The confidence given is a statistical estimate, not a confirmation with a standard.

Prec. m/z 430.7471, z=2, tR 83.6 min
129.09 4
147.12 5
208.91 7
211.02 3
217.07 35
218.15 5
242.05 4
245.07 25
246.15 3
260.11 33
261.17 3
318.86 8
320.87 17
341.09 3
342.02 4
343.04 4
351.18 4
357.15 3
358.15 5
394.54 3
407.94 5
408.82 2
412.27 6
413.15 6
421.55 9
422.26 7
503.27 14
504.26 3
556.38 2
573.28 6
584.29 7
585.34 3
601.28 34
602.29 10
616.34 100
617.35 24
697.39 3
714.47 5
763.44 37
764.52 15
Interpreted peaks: y1 147.12, y2 260.11, y4 503.27, y5 616.34, y6 763.44, b2 245.07, b3 358.15, b5 601.28, b6 714.47, y1-H2O 129.09, b5-NH3 584.29, b6-NH3 697.39, a2 217.07, a5 573.28, precursor-H2O++ 421.55, y4 13C 504.26, b5-NH3 13C 585.34, b5 13C 602.29, y5 13C 617.35, y6 13C 764.52
Assignment: PFINELK
Confidence in the match: confident, 99%
PTMs: none; Molecular formula: C41H65N9O11; Theoretical neutral mass: 859.4804 Da; Share of listed intensity explained: 79%; Backbone bonds with an ion: 5 of 6; Peptide ends: one end was not made by the enzyme

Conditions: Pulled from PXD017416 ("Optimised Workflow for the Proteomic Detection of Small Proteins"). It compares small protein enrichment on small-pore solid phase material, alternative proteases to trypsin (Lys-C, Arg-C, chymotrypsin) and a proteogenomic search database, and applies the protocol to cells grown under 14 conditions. Proteolytic enzyme: trypsin. Precursor fragmentation: CID. Expect fragment mass errors of up to 0.5 m/z.